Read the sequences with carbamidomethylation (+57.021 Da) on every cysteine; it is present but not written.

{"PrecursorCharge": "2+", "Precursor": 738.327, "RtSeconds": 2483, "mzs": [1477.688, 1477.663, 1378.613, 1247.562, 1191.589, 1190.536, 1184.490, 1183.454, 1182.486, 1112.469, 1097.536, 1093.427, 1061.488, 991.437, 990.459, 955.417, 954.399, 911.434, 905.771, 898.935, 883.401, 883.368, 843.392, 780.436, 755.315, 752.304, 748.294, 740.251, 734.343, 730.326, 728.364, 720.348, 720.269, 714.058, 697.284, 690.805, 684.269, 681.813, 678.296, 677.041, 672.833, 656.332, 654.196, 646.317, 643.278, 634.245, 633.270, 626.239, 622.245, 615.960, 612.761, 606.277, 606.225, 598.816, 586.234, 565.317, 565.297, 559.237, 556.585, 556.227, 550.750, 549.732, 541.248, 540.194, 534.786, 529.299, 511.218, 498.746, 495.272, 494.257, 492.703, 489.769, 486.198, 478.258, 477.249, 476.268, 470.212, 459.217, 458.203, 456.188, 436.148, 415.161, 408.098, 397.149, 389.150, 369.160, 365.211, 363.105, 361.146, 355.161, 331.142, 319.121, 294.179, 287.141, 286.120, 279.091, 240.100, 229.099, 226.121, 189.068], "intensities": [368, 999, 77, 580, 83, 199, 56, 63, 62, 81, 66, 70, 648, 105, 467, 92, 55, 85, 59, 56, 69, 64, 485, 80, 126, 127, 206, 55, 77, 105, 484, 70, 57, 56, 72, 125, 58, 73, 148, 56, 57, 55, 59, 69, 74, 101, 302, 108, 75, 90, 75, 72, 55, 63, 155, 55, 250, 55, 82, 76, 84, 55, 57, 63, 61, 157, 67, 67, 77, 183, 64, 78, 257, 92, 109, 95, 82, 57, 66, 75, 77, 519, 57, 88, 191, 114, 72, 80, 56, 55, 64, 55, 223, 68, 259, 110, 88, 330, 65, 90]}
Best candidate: PMGEAFDYAEAFK [confident]
Molecular formula: C68H94N14O21S
Explained intensity: 46%
Backbone bonds with an ion: 11 of 12
Source protein: Catalase-peroxidase (katG, O31066)
Protein positions: 45-57
Taxon: Caulobacter vibrioides
Order not shown by the fragments: F12-K13
Peak annotations: 189.068 -> int(MG), 229.099 -> b2, 286.120 -> b3, 294.179 -> y2, 365.211 -> y3, 389.150 -> int(MGEA), 397.149 -> b4-H2O, 415.161 -> b4, 458.203 -> a5, 486.198 -> b5, 494.257 -> y4, 565.297 -> y5, 633.270 -> b6, 728.364 -> y6, 748.294 -> b7, 843.392 -> y7, 990.459 -> y8, 1061.488 -> y9, 1093.427 -> b10-H2O, 1182.486 -> b11, 1190.536 -> y10, 1247.562 -> y11, 1378.613 -> y12

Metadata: organism=Caulobacter vibrioides NA1000. Recorded for this sample: strain: NA1000; material: whole cells. Proteins were proteolysed with trypsin. MS instrument: timsTOF Pro.